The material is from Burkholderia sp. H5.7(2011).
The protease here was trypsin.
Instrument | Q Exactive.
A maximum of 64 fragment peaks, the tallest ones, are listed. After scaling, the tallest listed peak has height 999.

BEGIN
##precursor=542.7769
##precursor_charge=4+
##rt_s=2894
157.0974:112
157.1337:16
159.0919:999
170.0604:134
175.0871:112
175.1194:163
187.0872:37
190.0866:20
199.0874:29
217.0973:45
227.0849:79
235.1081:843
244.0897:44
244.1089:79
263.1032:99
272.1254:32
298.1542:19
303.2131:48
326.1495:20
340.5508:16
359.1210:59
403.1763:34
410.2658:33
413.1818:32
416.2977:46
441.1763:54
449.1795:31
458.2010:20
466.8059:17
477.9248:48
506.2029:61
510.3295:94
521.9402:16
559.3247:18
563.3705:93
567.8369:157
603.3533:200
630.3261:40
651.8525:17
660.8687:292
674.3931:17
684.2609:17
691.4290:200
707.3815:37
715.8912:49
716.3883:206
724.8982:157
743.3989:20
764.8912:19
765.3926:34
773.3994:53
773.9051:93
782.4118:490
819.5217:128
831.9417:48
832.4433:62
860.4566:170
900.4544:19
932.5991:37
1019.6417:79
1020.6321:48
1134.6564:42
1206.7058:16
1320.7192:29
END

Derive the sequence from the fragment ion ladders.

The precursor ion (m/z 542.7769, charge 4+) has a neutral mass of 2167.078 Da.

The y series goes from the C-terminus, and its starting value is water plus a proton (19.018):
y1 175.1194: +156.1016 = R
y2 303.2131: +128.0937 = K
y3 416.2977: +113.0846 = L/I
y4 563.3705: +147.0728 = F
y5 691.4290: +128.0585 = Q
y6 819.5217: +128.0927 = K
y7 932.5991: +113.0774 = L/I
y8 1019.6417: +87.0426 = S
y9 1134.6564: +115.0147 = D
y? 1320.7192: +186.0628 = perhaps W, or A + D, or E + G (order unknown)
Final y -> MH+: 847.37 = a stretch of undetermined residues

The b ladder begins at 1.007 (a proton) and is read from the N-terminus:
b2 263.1032: +262.0959 = perhaps D + F, or M + M (order unknown)
b3 449.1795: +186.0763 = W
b4 506.2029: +57.0234 = G

Across the two ladders, b 506.2029 to the complement of y 1320.7192: 342.17 = perhaps R + W (order unknown)

From these steps alone: <262.0959>WG<342.17><186.0628>DSLKQFLKR. L is written for L/I.

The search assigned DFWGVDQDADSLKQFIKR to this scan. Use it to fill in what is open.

262.0959: DF, 262.095 by calculation
342.17: VDQ, 342.154 by calculation
186.0628: DA, 186.064 by calculation
The peptide's calculated mass is 2167.070 Da.

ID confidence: 99%
Explained peaks: 157.0974 -> internal GV, 159.0919 -> immonium W, 175.1194 -> y1, 235.1081 -> a2, 244.1089 -> internal WG, 263.1032 -> b2, 272.1254 -> internal GVD, 303.2131 -> y2, 340.5508 -> y8^3+, 359.1210 -> internal DQD, 410.2658 -> y6^2+, 416.2977 -> y3, 449.1795 -> b3, 458.2010 -> internal WGVD, 466.8059 -> y7^2+, 506.2029 -> b4, 510.3295 -> y8^2+, 521.9402 -> y13^3+, 559.3247 -> y9-NH3^2+, 563.3705 -> y4, 567.8369 -> y9^2+, 603.3533 -> y10^2+, 651.8525 -> y11-H2O^2+, 660.8687 -> y11^2+, 674.3931 -> y5-NH3, 691.4290 -> y5, 715.8912 -> y12-H2O^2+, 716.3883 -> y12-NH3^2+, 724.8982 -> y12^2+, 773.3994 -> y13-H2O^2+, 773.9051 -> y13-NH3^2+, 782.4118 -> y13^2+, 819.5217 -> y6, 831.9417 -> y14^2+, 832.4433 -> y14^2+ isotope, 860.4566 -> y15^2+, 932.5991 -> y7, 1019.6417 -> y8, 1134.6564 -> y9, 1320.7192 -> y11